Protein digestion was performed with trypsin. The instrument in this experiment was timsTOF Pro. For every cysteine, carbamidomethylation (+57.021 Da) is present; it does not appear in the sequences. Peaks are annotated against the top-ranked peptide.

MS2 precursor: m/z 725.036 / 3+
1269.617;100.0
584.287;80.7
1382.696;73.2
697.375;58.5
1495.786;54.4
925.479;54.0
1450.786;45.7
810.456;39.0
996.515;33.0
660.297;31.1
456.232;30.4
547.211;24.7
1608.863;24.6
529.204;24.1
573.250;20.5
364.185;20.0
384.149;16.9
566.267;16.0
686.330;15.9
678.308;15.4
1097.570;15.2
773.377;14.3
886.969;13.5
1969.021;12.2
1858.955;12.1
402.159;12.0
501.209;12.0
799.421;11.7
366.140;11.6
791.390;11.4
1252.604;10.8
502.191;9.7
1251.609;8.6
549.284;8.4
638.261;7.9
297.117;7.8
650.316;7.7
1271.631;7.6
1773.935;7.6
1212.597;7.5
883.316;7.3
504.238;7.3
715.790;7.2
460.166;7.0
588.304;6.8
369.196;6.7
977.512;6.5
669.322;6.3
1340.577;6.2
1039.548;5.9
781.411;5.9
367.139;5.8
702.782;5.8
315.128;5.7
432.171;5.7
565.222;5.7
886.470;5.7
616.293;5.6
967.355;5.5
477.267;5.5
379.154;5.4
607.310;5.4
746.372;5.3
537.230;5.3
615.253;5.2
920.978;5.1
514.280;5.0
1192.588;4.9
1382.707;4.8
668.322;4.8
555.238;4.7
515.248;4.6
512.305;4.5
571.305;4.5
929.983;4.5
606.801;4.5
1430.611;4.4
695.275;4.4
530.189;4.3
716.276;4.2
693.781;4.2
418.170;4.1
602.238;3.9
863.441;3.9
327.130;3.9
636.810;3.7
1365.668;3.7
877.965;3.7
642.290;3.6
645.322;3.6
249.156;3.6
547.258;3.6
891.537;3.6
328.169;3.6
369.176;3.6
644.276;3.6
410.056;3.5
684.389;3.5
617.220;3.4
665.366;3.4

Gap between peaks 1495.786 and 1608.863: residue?
The gap is 113.077, which matches leucine or isoleucine (L/I), residue mass 113.084.

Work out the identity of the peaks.
| m/z | ion |
|---|---|
| 369.196 | y3+ |
| 456.232 | y4+ |
| 584.287 | y5+ |
| 697.375 | y6+ |
| 810.456 | y7+ |
| 925.479 | y8+ |
| 996.515 | y9+ |
| 1097.570 | y10+ |
| 549.284 | y10++ |
| 1212.597 | y11+ |
| 606.801 | y11++ |
| 1269.617 | y12+ |
| 1382.707 | y13+ |
| 1495.786 | y14+ |
| 1608.863 | y15+ |
| 886.470 | y16++ |
| 1858.955 | y17+ |
| 929.983 | y17++ |
| 315.128 | b3+ |
| 402.159 | b4+ |
| 565.222 | b5+ |
| 678.308 | b6+ |
| 791.390 | b7+ |
| 1251.609 | y12-H2O+ |
| 1252.604 | y12-NH3+ |
| 1365.668 | y13-NH3+ |
| 877.965 | y16-NH3++ |
| 920.978 | y17-H2O++ |
| 1969.021 | y18-H2O+ |
| 297.117 | b3-H2O+ |
| 384.149 | b4-H2O+ |
| 547.211 | b5-H2O+ |
| 660.297 | b6-H2O+ |
| 773.377 | b7-H2O+ |
| 537.230 | a5+ |
| 650.316 | a6+ |
| 364.185 | int. SYL |
| 477.267 | int. SYLL |

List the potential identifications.
EGQSYLLIGDTADLIQSGHR
Certainty: firm

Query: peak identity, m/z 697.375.
m/z: 697.375 | Ion: y6+ | Description: the last 6 residues (IQSGHR), charge 1+

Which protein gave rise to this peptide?
Complement C3-like (LOC115178882, A0A674EEZ3, Salmo trutta), residues 1583 to 1602.

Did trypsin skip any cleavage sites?
None.